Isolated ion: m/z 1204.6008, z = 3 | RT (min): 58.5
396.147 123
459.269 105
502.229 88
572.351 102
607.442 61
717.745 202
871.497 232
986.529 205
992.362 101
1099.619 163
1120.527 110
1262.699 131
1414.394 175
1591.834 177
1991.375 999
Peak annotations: 459.27 is y4 | 572.35 is y5 +I | 871.50 is y8 +GLE | 986.53 is y9 +D | 1099.62 is y10 +L | 1262.70 is y11 +Y | 1591.83 is y15 | 502.23 is b5
Matches:
1. QSQSAPLTVEEQIMTIYTGTNGYLDGLEIGQVR (90%)
Formula: C156H251N41O55S | Intensity explained: 40% | Protein match: ATP synthase subunit alpha, chloroplastic (atpA, P56757) | Location: 423-455 | Precursor neutral mass: 3610.781 Da

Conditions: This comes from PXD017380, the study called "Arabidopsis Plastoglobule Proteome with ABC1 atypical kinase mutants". The origin of the sample is Arabidopsis thaliana. Enzymatic digestion was performed using trypsin. The peptides were measured on Q Exactive.